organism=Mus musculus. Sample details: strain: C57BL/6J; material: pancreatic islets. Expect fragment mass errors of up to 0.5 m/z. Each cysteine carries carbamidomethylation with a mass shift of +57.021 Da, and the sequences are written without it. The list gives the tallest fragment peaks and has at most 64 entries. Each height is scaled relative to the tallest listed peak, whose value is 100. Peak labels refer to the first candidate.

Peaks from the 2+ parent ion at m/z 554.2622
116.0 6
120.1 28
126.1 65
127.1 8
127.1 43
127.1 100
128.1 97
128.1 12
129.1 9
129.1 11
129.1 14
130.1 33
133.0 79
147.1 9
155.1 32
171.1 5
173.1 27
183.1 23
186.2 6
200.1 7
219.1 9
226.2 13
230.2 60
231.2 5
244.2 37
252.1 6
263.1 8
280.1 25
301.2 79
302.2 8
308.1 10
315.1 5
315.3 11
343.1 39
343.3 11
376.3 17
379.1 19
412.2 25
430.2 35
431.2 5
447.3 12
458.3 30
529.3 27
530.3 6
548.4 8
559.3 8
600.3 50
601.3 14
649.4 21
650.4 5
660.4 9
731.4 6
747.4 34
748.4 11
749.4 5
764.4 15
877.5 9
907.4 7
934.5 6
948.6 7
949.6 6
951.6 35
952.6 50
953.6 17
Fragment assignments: 230.2 [b2] | 301.2 [b3] | 430.2 [b4] | 559.3 [b5] | 660.4 [b6] | 747.4 [b7] | 343.3 [y3-H2O] | 412.2 [b4-H2O] | 748.4 [b7 isotope]
Peptide call: KTAEQ(deam)TSEGR
Confidence: very low
Other candidates: KTAEQTSEGR selected as M+1 - very low
The 1 Da shift has two readings: isotope or deamidation.